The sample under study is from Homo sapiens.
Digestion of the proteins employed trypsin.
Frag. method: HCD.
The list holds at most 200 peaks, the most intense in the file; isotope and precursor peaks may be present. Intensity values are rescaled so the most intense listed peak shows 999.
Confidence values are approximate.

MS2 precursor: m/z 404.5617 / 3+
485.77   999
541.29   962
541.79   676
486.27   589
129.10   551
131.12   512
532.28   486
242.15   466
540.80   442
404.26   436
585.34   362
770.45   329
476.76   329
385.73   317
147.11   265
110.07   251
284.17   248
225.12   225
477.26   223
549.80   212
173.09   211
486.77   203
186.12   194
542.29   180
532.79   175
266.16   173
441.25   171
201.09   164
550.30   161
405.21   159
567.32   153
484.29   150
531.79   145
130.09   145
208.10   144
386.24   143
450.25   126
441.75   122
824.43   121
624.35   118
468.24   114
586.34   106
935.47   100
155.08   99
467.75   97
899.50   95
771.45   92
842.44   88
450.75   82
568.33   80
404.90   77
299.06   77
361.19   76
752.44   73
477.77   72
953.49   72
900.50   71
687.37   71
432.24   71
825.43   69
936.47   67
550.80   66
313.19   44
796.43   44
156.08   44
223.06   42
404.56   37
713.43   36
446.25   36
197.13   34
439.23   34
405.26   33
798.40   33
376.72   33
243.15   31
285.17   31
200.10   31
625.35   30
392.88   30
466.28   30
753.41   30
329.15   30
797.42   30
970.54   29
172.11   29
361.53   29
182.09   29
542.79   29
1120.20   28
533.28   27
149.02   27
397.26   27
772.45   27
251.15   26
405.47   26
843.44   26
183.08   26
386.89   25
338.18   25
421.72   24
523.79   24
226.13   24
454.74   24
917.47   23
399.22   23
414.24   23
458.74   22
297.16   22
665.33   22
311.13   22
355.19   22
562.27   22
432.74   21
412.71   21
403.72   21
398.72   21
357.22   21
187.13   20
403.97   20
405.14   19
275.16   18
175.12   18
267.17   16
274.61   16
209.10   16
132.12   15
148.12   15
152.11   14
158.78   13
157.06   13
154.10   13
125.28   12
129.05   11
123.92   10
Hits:
1. LQAEGKTSLHK [high]
Modified residues: none
Calculated monoisotopic mass: 1210.6670 Da
Backbone bonds with an ion: 10 of 10
Protein: Differentially expressed in FDCP 6 homolog (DEF6, Q9H4E7)
Species: Homo sapiens
Order taken from the database: none
Fragment matches: y9++ (485.77) | y10-NH3++ (541.29) | y10-NH3++ 13C (541.79) | y9++ 13C (486.27) | y1-H2O (129.10) | b2 (242.15) | y10-H2O++ (540.80) | y5 (585.34) | y7 (770.45) | y9-H2O++ (476.76) | y7++ (385.73) | y1 (147.11) | immonium H (110.07) | y2 (284.17) | b2-NH3 (225.12) | y9-H2O++ 13C (477.26) | y10++ (549.80) | int. AE-CO (173.09) | y9++ 13C2 (486.77) | int. GK (186.12) | y10-NH3++ 13C2 (542.29) | y2-H2O (266.16) | y8-H2O++ (441.25) | int. AE (201.09) | y10++ 13C (550.30) | y5-H2O (567.32) | y4 (484.29) | y1-NH3 (130.09) | y8++ (450.25) | y8-H2O++ 13C (441.75) | y5 13C (586.34) | y8 (899.50) | y7 13C (771.45) | y8++ 13C (450.75) | y5-H2O 13C (568.33) | y7-H2O (752.44) | y9-H2O++ 13C2 (477.77) | y8 13C (900.50) | b3 (313.19) | precursor+++ (404.56) | y6 (713.43) | int. TSLH (439.23) | b8-NH3 (798.40) | y7-H2O++ (376.72) | b2 13C (243.15) | y2 13C (285.17) | int. QA (200.10) | y4-H2O (466.28) | int. QAE (329.15) | b8-H2O (797.42) | y9 (970.54) | int. QA-CO (172.11) | y10-NH3++ 13C3 (542.79) | y3 (397.26) | y7 13C2 (772.45) | int. LH (251.15) | int. AE-H2O (183.08) | int. SLH (338.18) | b2-NH3 13C (226.13) | b8-H2O++ (399.22) | int. QAE-H2O (311.13) | y6++ (357.22) | int. GK 13C (187.13) | y2-H2O 13C (267.17) | y1 13C (148.12)